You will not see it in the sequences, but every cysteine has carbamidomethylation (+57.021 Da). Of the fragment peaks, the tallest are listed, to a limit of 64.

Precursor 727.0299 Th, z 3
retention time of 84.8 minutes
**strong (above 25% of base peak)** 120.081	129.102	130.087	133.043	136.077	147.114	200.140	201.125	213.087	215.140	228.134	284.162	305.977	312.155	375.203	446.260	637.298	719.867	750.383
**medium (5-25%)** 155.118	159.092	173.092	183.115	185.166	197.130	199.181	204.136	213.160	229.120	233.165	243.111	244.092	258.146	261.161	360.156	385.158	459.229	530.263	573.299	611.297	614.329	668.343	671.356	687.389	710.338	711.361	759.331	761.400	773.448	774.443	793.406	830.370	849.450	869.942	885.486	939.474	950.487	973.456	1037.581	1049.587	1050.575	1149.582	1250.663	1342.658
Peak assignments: [(120.081, "imm. F"), (213.087, "b2+"), (375.203, "int GVFA"), (312.155, "b3+"), (129.102, "y1-H2O+"), (750.383, "y8+"), (147.114, "y1+"), (637.298, "y7+"), (130.087, "y1-NH3+"), (284.162, "a3+"), (459.229, "b4+"), (573.299, "y7-CH4SO+"), (849.450, "y9+"), (759.331, "b8+"), (950.487, "y10+"), (258.146, "y3-NH3+"), (830.370, "b9+"), (530.263, "b5+"), (1149.582, "y13+"), (244.092, "int GDA"), (204.136, "y2+")]
Potential peptides:
- (+26)-EGVFAGGDAVTGAATVISAM(ox)GAGK - 90%
Modifications: an acetaldehyde adduct on the N-terminus and oxidation on M20; Precursor mass error: +2.4 ppm; Protein match: Glutamate synthase (aspB1, Q18C58); Order taken from the database: E1-G2, G6-D8, V10-T11, G12-A14, S18-A22

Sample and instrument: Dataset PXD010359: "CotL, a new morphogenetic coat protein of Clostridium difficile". Taxon: Clostridioides difficile 630. Sample details: strain: 630; material: spores; extract: total spore proteins, urea 8 M. Enzymatic digestion was performed using trypsin. Spectra were acquired by HCD fragmentation; the instrument was Q Exactive HF.